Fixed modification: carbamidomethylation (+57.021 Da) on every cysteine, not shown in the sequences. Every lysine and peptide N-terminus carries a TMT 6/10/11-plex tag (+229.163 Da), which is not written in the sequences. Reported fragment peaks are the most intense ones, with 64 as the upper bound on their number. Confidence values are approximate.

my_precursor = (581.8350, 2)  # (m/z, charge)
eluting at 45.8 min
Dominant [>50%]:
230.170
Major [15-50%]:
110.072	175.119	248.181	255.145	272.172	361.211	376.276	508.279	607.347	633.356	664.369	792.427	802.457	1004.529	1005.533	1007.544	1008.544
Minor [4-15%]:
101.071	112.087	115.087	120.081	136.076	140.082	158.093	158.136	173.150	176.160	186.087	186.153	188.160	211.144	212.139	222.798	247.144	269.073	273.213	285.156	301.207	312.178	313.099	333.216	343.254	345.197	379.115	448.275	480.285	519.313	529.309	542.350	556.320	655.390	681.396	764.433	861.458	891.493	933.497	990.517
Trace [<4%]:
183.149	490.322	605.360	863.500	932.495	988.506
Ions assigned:
101.071,immonium Q
112.087,immonium R-NH3
120.081,immonium F
158.093,y1-NH3
175.119,y1
230.170,cleaved tag
255.145,y2-NH3
272.172,y2
285.156,internal-VGQ
333.216,a1
361.211,b1
480.285,a2
508.279,b2
556.320,y5
607.347,b3
655.390,y6
664.369,b4
764.433,a5
792.427,b5
802.457,y7
863.500,a6
891.493,b6
Best match: MFVGQVPR
Assignment confidence: very high
PTMs: only the fixed ones; Calculated mass: 1161.6531 Da; Precursor error: +2.0 ppm; Share of listed intensity explained: 47%; From protein: CUGBP Elav-like family member 1 (Celf1, P28659); Residues: 18-25; Measured neutral mass: 1161.655 Da

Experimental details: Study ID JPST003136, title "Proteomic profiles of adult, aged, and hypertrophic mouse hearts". The biological source of the sample is Mus musculus. Sample conditions: strain: C57BL/6J; material: heart left ventricle. Digestion enzyme: trypsin. The peptide ions were fragmented by HCD; the mass spectrometer was Q Exactive.